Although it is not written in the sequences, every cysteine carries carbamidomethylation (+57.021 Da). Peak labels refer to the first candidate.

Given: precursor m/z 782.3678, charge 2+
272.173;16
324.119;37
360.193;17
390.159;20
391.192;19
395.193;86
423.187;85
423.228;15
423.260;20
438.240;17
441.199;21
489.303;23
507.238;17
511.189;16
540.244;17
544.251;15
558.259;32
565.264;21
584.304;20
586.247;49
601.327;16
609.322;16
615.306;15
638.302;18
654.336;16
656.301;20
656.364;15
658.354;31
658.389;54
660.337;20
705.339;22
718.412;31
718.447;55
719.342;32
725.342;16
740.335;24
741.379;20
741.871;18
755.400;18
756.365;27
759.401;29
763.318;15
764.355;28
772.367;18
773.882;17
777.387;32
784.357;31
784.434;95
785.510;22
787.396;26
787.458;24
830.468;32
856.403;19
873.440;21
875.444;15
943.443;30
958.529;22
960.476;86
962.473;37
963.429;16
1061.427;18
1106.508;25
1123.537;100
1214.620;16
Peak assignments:
mz,ion
324.119,b3-H2O
391.192,y3
423.187,b4-H2O
441.199,b4
584.304,y5-NH3
586.247,b5-H2O
601.327,y5
658.354,y6
741.379,y7-H2O
759.401,y7
873.440,y8
943.443,y9-NH3
960.476,y9
1106.508,y10-NH3
1123.537,y10
Peptide call: EPDVYSNTGPITDR (confidence 99%)
Molecular formula: C66H102N18O26
Precursor error: -0.1 ppm
Share of listed intensity explained: 32%
Stretches of unproven order: E1-V4, P10-I11, T12-R14

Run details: Sample: Arabidopsis thaliana. The sample: extract: IgG bead affinity purification, in-gel tryptic digest. Enzyme used for proteolysis: trypsin. The peptides were measured on maXis.